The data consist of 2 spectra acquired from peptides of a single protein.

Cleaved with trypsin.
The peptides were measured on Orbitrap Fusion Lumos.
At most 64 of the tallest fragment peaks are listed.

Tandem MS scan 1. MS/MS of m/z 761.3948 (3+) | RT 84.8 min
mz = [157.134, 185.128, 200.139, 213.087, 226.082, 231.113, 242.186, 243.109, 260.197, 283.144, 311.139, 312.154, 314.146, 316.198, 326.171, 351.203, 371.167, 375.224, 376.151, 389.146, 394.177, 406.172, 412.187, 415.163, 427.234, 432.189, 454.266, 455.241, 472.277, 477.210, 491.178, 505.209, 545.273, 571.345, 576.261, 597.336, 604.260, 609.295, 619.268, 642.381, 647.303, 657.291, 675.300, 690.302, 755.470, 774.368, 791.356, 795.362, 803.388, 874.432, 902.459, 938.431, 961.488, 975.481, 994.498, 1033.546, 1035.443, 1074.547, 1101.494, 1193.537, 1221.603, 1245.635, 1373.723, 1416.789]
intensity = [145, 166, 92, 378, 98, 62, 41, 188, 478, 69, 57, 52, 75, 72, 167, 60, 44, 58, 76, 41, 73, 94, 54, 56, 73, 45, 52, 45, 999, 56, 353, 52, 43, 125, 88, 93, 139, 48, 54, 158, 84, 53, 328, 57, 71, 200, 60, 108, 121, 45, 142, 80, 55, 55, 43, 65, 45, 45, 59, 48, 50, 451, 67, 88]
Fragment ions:
ion	m/z
y2	260.20
y3	375.22
y4	472.28
y5	571.35
y6	642.38
y7	755.47
y11	1245.64
y12	1373.72
b2	185.13
b4	427.23
y2-H2O	242.19
y4-H2O	454.27
a2	157.13
internal VPD	312.15
internal ANQ	314.15
internal PDI	326.17
internal PN[+0.9840]Y	376.15
internal YFT-H2O	394.18
internal NQY	406.17
internal YFT	412.19
internal ANQY	477.21
internal PN[+0.9840]YD	491.18
internal PN[+0.9840]YDI	604.26
internal PN[+0.9840]YDIA	675.30
Interpretation: LANQYFTAKPN[+0.9840]YDIAVPDIK, 0.95

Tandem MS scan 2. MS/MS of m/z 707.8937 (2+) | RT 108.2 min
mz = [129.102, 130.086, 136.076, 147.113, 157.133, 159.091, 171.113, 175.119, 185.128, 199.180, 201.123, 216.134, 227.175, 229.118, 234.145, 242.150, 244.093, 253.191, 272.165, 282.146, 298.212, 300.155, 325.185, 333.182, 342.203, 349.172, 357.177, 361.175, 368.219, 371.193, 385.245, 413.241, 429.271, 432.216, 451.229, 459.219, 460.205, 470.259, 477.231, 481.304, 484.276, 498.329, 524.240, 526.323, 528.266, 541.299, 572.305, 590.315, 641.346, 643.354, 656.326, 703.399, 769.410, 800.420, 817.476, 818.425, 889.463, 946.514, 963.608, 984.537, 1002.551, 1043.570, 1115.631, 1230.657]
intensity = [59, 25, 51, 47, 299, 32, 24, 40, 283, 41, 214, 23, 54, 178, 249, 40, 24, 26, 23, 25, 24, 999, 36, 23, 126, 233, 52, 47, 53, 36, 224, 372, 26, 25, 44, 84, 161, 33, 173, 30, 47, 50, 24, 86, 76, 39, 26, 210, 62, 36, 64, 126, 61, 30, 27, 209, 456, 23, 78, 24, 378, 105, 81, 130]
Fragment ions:
ion	m/z
y1	147.11
y2	234.15
y3	349.17
y4	477.23
y5	590.32
y6	703.40
y7	818.43
y8	889.46
y9	1002.55
y10	1115.63
y11	1230.66
b2	185.13
b3	300.16
b4	413.24
b5	526.32
y1-H2O	129.10
y1-NH3	130.09
y2-H2O	216.13
y4-H2O	459.22
y4-NH3	460.21
y5-H2O	572.31
y7-H2O	800.42
y9-H2O	984.54
b3-H2O	282.15
a2	157.13
a4	385.25
a5	498.33
internal IL-CO	199.18
internal LD-CO	201.12
internal IL	227.18
internal LD	229.12
internal LQ	242.15
internal QN[+0.9840]	244.09
internal ILA	298.21
internal LDI	342.20
internal LQN[+0.9840]	357.18
internal DILQ	470.26
Interpretation: ALDILADILQN[+0.9840]SK, 0.99

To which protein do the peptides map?
Mitochondrial-processing peptidase subunit beta (g.26414, A0A1B6GLP2, Cuerna arida).

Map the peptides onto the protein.
ALDILADILQNSK (138-150), LANQYFTAKPNYDIAVPDIK (240-259).

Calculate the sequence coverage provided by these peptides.
7% coverage, from 33 of 473 residues.